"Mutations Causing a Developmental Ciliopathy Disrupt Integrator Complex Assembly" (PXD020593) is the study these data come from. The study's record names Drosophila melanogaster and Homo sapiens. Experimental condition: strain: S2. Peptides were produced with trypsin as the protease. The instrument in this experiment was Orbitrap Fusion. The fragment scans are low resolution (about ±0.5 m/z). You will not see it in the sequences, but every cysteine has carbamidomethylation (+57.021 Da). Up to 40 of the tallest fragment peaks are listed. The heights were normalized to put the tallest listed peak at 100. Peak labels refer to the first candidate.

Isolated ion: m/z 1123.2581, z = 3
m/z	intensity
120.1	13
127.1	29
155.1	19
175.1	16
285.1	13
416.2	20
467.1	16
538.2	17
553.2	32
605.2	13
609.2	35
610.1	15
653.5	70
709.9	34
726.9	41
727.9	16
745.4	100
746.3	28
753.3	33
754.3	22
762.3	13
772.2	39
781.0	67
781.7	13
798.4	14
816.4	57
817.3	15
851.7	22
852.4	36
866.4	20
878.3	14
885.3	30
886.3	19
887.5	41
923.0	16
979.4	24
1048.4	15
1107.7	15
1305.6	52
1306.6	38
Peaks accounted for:
* 120.1 = Imm-F
* 155.1 = b2
* 175.1 = y1
* 416.2 = y3
* 467.1 = b6
* 538.2 = b7
* 553.2 = y4
* 605.2 = y10^2
* 609.2 = b8
* 610.1 = b8 13C
* 653.5 = y11^2
* 709.9 = b14^2
* 726.9 = y12^2
* 745.4 = b15^2
* 753.3 = y6
* 762.3 = y13^2
* 772.2 = b9
* 781.0 = b16^2
* 798.4 = y14^2
* 816.4 = b17^2
* 852.4 = b18^2
* 866.4 = y7
* 878.3 = b19-18^2
* 885.3 = b10
* 886.3 = b10 13C
* 887.5 = b19^2
* 923.0 = b20^2
* 979.4 = y8
* 1048.4 = b11
* 1107.7 = y9
* 1305.6 = y11
* 1306.6 = y11 13C
Interpretation: GPPGSAAAYLYQQNAAAAAAAFPTQLISLHQIR (prob. 0.98)
Formula: C152H235N43O44
Calculated mass: 3366.7473 Da
Matched intensity: 86%
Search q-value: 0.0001